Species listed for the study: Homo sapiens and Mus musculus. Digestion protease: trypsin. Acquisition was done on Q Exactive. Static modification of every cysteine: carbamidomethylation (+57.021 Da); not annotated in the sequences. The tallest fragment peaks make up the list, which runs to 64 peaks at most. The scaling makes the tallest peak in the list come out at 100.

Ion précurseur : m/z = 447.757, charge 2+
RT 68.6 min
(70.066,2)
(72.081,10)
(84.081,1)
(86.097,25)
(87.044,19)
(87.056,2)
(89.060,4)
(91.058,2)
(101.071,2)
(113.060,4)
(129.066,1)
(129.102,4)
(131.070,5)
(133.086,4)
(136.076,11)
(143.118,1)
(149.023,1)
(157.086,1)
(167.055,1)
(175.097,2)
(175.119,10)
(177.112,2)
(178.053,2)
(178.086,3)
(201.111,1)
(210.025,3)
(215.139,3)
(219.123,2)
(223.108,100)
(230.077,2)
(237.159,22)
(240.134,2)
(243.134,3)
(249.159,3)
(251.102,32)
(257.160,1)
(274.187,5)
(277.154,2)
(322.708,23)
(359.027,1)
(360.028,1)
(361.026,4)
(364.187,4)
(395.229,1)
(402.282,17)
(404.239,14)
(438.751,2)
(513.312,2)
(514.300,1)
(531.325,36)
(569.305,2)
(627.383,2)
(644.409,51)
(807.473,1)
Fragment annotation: 175.12 = y1 | 274.19 = y2 | 402.28 = y3 | 531.33 = y4 | 644.41 = y5 | 322.71 = y5^2 | 807.47 = y6 | 404.24 = y6^2 | 251.10 = b2 | 364.19 = b3 | 257.16 = y2-NH3 | 513.31 = y4-H2O | 514.30 = y4-NH3 | 627.38 = y5-NH3 | 223.11 = a2 | 438.75 = p-H2O^2 | 215.14 = LE-CO internal | 243.13 = LE internal | 249.16 = YL-CO internal | 277.15 = YL internal | 72.08 = imm. V | 84.08 = imm. K-NH3 | 86.10 = imm. L/I | 136.08 = imm. Y
Proposed sequence: SYLEKVR, probability 95%
Modified residues: none; Chemical formula: C40H67N11O12; Calculated monoisotopic mass: 893.4971 Da; Explained intensity: 77%; Bond coverage: 6 of 6; Peptide ends: one end was not made by the enzyme